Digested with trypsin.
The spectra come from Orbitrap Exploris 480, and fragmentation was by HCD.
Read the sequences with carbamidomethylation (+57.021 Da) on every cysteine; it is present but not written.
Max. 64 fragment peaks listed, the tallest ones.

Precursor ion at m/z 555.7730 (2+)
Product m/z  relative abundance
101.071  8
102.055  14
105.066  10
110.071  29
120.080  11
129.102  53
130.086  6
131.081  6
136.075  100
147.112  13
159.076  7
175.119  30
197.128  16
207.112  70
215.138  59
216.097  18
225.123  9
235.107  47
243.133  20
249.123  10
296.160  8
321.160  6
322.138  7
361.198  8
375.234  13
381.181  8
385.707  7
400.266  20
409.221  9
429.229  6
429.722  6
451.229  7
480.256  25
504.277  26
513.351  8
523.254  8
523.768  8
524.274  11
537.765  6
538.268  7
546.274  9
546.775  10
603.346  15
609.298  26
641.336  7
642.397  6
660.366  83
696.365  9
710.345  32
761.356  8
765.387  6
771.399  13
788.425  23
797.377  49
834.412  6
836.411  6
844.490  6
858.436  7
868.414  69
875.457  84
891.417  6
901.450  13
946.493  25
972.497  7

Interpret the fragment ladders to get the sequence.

The precursor's neutral mass is 1109.531 Da, given m/z 555.7730 and charge 2+.

We read the y series from the C-terminus, starting from water plus a proton (19.018):
y1 175.119: +156.101 = R
y3 409.221: +234.102 = a mass that would fit A + Y, or F + S, or H + P
y4 480.256: +71.035 = A
y5 609.298: +129.042 = E
y6 710.345: +101.047 = T
y7 797.377: +87.032 = S
y8 868.414: +71.037 = A
Intact peptide (MH+) less the final y ion: 242.12 = a mass that would fit E + L/I, or K + N

These singly charged ions give only part of the sequence: <gap 242.12>ASTEA<gap 234.102>R.

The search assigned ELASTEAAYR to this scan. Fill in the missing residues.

Gap 242.12 -> EL (242.127)
Gap 234.102 -> AY (234.100)
Whole peptide: calculated 1109.535 Da, measured 1109.531.

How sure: near certain, 99%
Identified fragments: immonium Y = 136.075, y8 = 868.414, a2 = 215.138, y7 = 797.377, y6 = 710.345, y1 = 175.119, y5 = 609.298, y4 = 480.256, b2 = 243.133, a1 = 102.055, b2-18 = 225.123, y3 = 409.221, b3-18 = 296.160
Probably co-isolated: HKAEVEAPYHDLTR (3+), giving y4 = 504.277, y5 = 641.336, b7 = 765.387, y7 = 901.450